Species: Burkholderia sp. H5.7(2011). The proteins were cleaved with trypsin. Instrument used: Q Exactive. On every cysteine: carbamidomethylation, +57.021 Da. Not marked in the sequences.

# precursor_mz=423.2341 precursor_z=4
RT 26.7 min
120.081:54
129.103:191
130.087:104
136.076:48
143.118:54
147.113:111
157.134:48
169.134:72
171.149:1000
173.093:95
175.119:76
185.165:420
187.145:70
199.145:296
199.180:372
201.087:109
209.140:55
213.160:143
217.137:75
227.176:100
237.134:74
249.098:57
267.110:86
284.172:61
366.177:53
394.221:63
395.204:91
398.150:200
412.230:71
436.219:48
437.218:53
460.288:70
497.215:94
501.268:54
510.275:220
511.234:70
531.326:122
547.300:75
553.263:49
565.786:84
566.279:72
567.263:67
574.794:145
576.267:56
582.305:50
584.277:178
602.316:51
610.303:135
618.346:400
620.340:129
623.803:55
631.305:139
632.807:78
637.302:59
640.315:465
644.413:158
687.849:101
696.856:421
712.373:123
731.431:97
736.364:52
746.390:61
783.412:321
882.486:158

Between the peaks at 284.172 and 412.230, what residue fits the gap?
The gap equals 128.058 and corresponds to glutamine (Q), which has a residue mass of 128.059.

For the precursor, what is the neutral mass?
It comes to 1688.907 Da, via (m/z − 1.00728) × 4.

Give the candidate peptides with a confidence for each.
VVVLMEHVAKGDQHK
Confidence in the match: 99%

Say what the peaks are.
y1 +K at 147.113; y2 +H at 284.172; y3 +Q at 412.230; y5 +GD at 584.277; y6 +K at 712.373; y7 +A at 783.412; y8 +V at 882.486; y9 2+ +H at 510.275; y10 2+ +E at 574.794; y11 2+ +M at 640.315; y12 2+ +L at 696.856; y13 2+ +V at 746.390; b2 +VV at 199.145; y1-H2O at 129.103; y1-NH3 at 130.087; y3-H2O at 394.221; y3-NH3 at 395.204; y9-H2O 2+ at 501.268; y10-H2O 2+ at 565.786; y11-H2O 2+ at 631.305; y12-H2O 2+ at 687.849; a2 at 171.149; VL-CO internal at 185.165; HV-CO internal at 209.140; VL internal at 213.160; HV internal at 237.134; EH-H2O internal at 249.098; EH internal at 267.110; EHV internal at 366.177; MEH internal at 398.150; EHVA internal at 437.218; MEHV internal at 497.215; LMEH internal at 511.234

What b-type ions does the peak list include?
b2.